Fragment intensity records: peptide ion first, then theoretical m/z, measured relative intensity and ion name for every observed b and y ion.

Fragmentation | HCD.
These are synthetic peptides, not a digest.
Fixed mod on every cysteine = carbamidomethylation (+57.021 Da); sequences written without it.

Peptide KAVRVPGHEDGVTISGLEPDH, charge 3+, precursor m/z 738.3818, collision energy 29
156.077	62	y1
271.104	9	y2
368.156	100	y3
423.259	23	b8²⁺
455.309	6	b4
487.780	28	b9²⁺
497.199	8	y4
545.294	38	b10²⁺
554.377	15	b5
573.804	53	b11²⁺
623.339	55	b12²⁺
667.305	19	y6
673.862	30	b13²⁺
708.452	6	b7
730.404	21	b14²⁺
753.347	4	y14²⁺
754.337	42	y7
773.920	13	b15²⁺
802.431	11	b16²⁺
830.384	6	y16²⁺
845.510	11	b8
858.973	13	b17²⁺
867.421	17	y8
923.495	30	b18²⁺
968.468	32	y9
974.553	2	b9
1029.534	8	b20²⁺
1043.022	4	y20²⁺
1067.537	4	y10
1089.580	4	b10
1124.558	6	y11
1239.585	6	y12
1245.670	4	b12

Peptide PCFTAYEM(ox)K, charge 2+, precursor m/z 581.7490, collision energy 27
147.113	9	y1
258.091	95	b2
294.148	31	y2
405.159	24	b3
423.191	9	y3
506.207	10	b4
533.223	16	y8²⁺
577.244	10	b5
586.254	18	y4
657.291	21	y5
740.307	11	b6
758.339	43	y6
869.350	14	b7
905.407	100	y7
1016.385	5	b8
1065.438	58	y8

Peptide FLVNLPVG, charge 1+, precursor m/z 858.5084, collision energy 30
175.108	4	y2
261.160	71	b2
272.160	100	y3
360.228	23	b3
385.245	21	y4
474.271	61	b4
587.355	52	b5

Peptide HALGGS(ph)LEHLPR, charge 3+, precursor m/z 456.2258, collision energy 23
175.119	11	y1
209.103	100	b2
261.661	71	y4²⁺
272.172	48	y2
322.187	13	b3
326.182	6	y5²⁺
382.724	24	y6²⁺
385.256	52	y3
491.711	18	b9²⁺
522.315	50	y4
523.245	20	y9²⁺
548.253	7	b10²⁺
579.787	67	y10²⁺
615.306	39	y11²⁺
651.357	13	y5

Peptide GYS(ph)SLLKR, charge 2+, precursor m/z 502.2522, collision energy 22
175.119	39	y1
221.092	21	b2
303.214	29	y2
308.711	8	y5²⁺
388.090	36	b3
392.210	76	y6²⁺
416.298	32	y3
473.742	7	y7²⁺
529.382	24	y4
588.207	10	b5
616.414	100	y5
783.412	42	y6

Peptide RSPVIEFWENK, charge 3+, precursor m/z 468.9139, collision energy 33
147.113	5	y1
171.100	3	b3²⁺
244.140	11	b2
261.156	22	y2
288.642	2	y4²⁺
341.193	2	b3
362.177	2	y5²⁺
390.198	13	y3
440.262	100	b4
553.346	38	b5
576.278	25	y4
682.388	26	b6
723.346	20	y5
829.457	4	b7
852.389	13	y6
965.473	3	y7

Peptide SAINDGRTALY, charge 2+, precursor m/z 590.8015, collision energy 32
159.076	1	b2
182.081	23	y1
295.165	8	y2
386.203	3	b4
408.204	1	b8²⁺
443.723	1	b9²⁺
623.351	2	y5
680.373	48	y6
714.353	2	b7
795.400	100	y7
815.401	3	b8
886.438	18	b9
999.522	10	b10

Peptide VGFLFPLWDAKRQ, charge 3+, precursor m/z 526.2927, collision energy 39
147.076	3	y1
157.097	28	b2
251.658	5	y4²⁺
303.178	14	y2
304.166	27	b3
309.172	2	y5²⁺
402.212	24	y6²⁺
417.250	2	b4
431.272	10	y3
458.754	19	y7²⁺
502.310	65	y4
507.280	96	y8²⁺
564.318	1	b5
580.814	22	y9²⁺
617.337	50	y5
803.416	88	y6
916.500	37	y7
1013.553	100	y8
1160.621	13	y9
1273.705	2	y10

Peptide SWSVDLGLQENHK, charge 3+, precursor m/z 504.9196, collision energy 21
274.119	21	b2
469.756	3	y8²⁺
527.270	7	y9²⁺
576.804	7	y10²⁺
620.320	100	y11²⁺
655.316	2	y5
713.360	2	y12²⁺
825.421	3	y7
1053.532	1	y9

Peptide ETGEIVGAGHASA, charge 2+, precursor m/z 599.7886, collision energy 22
177.087	4	y2
231.098	10	b2
248.124	1	y3
288.119	4	b3
385.183	2	y4
391.711	3	y9²⁺
417.162	16	b4
442.204	15	y5
484.743	2	y11²⁺
511.749	2	b11²⁺
513.242	14	y6
530.246	16	b5
535.267	3	y12²⁺
555.265	6	b12²⁺
570.263	100	y7
629.314	15	b6
669.331	64	y8
686.336	2	b7
757.373	3	b8
782.416	21	y9
911.458	2	y10
968.480	15	y11
1022.490	1	b11